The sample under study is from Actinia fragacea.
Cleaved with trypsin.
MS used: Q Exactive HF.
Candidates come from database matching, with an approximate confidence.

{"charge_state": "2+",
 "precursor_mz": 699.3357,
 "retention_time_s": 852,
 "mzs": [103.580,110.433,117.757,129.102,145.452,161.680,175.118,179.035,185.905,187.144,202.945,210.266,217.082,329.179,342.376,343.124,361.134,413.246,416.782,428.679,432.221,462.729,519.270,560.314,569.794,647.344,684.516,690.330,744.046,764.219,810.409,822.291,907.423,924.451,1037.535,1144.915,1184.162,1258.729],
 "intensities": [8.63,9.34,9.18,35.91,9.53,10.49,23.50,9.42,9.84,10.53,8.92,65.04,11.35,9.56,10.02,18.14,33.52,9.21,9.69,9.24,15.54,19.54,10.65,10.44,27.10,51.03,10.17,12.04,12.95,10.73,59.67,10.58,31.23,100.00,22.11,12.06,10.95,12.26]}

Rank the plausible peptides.
GSDTLNYSKQER (very high)

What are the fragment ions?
{"175.118": "y1", "217.082": "DT internal", "329.179": "TLN internal", "343.124": "b4-H2O", "361.134": "b4", "432.221": "y3", "462.729": "y7^2+", "519.270": "y8^2+", "560.314": "y4", "569.794": "y9^2+", "647.344": "y5", "690.330": "parent-H2O^2+", "810.409": "y6", "907.423": "y7-NH3", "924.451": "y7", "1037.535": "y8"}

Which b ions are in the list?
b4.